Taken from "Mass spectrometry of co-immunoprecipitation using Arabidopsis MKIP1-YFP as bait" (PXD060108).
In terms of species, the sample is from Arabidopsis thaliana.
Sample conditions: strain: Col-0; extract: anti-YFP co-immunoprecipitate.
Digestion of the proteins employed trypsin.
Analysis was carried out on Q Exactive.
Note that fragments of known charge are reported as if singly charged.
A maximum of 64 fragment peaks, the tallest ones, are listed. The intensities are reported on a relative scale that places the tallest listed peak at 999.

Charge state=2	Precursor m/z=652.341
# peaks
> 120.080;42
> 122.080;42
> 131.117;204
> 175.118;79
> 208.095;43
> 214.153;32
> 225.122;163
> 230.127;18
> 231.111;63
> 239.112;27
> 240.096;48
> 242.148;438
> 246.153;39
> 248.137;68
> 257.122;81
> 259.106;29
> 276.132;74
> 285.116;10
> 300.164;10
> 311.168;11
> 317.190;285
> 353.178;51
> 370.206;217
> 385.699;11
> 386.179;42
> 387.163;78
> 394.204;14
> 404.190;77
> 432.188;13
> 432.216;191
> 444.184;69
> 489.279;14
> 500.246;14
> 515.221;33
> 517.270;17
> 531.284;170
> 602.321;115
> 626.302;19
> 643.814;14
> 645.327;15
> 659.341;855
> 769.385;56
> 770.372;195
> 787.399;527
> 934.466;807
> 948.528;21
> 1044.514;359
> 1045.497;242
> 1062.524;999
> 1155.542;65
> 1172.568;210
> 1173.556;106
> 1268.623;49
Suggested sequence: LQQFQGAVDAAR
Estimated probability: 0.99
Modified residues: none | Calculated mass: 1302.6680 Da | Explained intensity: 88% | Order not fixed by the main ion series: L1-Q2
Explained peaks: 120.08 (imm F); 175.12 (y1); 214.15 (a2); 225.12 (b2-NH3); 242.15 (b2); 246.15 (y2); 248.14 (QF-CO internal); 257.12 (QQ internal); 276.13 (QF internal); 300.16 (y3-NH3); 317.19 (y3); 353.18 (b3-NH3); 370.21 (b3); 394.20 (y8++); 404.19 (QQF internal); 432.22 (y4); 489.28 (a4); 500.25 (b4-NH3); 517.27 (b4); 531.28 (y5); 602.32 (y6); 645.33 (b5); 659.34 (y7); 769.39 (y8-H2O); 770.37 (y8-NH3); 787.40 (y8); 934.47 (y9); 1044.51 (y10-H2O); 1045.50 (y10-NH3); 1062.52 (y10); 1172.57 (y11-H2O); 1173.56 (y11-NH3)